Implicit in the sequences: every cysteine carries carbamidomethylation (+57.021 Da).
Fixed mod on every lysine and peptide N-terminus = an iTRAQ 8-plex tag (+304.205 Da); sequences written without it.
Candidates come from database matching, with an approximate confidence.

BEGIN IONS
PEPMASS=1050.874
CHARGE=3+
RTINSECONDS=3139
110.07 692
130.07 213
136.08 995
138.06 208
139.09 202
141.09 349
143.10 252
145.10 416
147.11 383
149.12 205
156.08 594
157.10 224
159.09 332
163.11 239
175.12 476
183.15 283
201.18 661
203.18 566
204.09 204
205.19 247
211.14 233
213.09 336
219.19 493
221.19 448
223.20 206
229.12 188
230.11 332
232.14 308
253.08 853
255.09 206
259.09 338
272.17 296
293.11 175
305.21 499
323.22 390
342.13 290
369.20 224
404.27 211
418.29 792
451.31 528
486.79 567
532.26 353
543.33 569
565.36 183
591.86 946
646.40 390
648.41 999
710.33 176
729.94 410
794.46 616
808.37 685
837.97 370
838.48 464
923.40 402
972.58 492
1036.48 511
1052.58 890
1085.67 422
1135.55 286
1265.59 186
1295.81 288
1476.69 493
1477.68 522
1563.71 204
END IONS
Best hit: LVRPSDLPIYESPDEVLDFEYHGR (0.99)
Elemental formula: C136[13C]7H216N35[15N]O44
Calculated monoisotopic mass: 3149.5976 Da
Matched intensity: 52%
Protein: MICOS complex subunit (C7M84_012785, A0A3R7NWY8)
Position in protein: 43-66
Species: Penaeus vannamei
Observed mass: 3149.600 Da
Order taken from the database: V2-D6, P13-E15, F19-E20
Ions assigned:
648.41	b9++
136.08	immonium Y
591.86	b8++
418.29	b1+
110.07	immonium H
808.37	y6+
794.46	b11++
543.33	b7++
486.79	b6++
1036.48	y8+
1476.69	y12+
972.58	b6+
175.12	y1+
838.48	b12++ M+1
1085.67	b7+
729.94	b10++
923.40	y7+
837.97	b12++
532.26	y4+
213.09	int(PD)
232.14	y2+
1295.81	b9+
1135.55	y9+
183.15	int(LP-CO)
211.14	int(LP)
369.20	y3+
1563.71	y13+
229.12	int(DL)
293.11	int(YE)

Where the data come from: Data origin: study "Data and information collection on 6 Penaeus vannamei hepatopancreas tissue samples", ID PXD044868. Sample origin: Penaeus vannamei. Sample conditions: material: hepatopancreas; treatment: white spot syndrome virus infection; time: 12 h post infection. Proteins were cut into peptides with trypsin. Instrument: Q Exactive HF.